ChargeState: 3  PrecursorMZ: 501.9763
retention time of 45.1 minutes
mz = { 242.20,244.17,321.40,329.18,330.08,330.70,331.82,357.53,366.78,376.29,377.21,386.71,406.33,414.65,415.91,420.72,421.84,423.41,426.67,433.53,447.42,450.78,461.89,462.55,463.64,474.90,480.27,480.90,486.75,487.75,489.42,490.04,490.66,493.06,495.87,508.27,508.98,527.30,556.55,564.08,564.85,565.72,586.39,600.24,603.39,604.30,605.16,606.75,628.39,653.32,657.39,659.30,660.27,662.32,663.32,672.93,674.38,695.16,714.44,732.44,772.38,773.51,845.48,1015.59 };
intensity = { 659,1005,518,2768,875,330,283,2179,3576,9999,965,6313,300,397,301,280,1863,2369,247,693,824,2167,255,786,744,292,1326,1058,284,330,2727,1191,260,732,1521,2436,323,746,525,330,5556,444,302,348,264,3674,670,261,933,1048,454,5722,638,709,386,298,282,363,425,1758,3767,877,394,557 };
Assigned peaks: 376.29 y1 +K[TMT6plex], 489.42 y2 +L, 604.30 y3 +D, 732.44 y4 +Q, 366.78 y4(2+), 845.48 y5 +I, 423.41 y5(2+), 659.30 b4, 772.38 b5 +I, 386.71 b5(2+), 450.78 b6(2+) +Q, 1015.59 b7 +D, 508.27 b7(2+), 564.85 b8(2+) +L, 586.39 y3-18, 377.21 y1+i, 605.16 y3+i, 660.27 b4+i, 773.51 b5+i
Sequence: [TMT6plex]-QTTVIQDLK[TMT6plex]
Estimated confidence: very strong
Runners-up: -
Modified residues: a TMT 6/10/11-plex tag on the N-terminus and a TMT 6/10/11-plex tag on K9 | Calculated monoisotopic mass: 1502.9074 Da | Precursor mass error: -0.2 ppm | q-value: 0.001 | Source protein: Early endosome antigen 1 (Eea1, Q8BL66) | Residues: 203-211 | Protein's organism: Mus musculus | Neutral mass: 1502.907 Da

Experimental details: Organisms in this study: Homo sapiens and Mus musculus. Digestion of the proteins employed trypsin. The spectra were recorded with CID fragmentation. Fragments were measured at unit resolution, so match them within 0.5 m/z.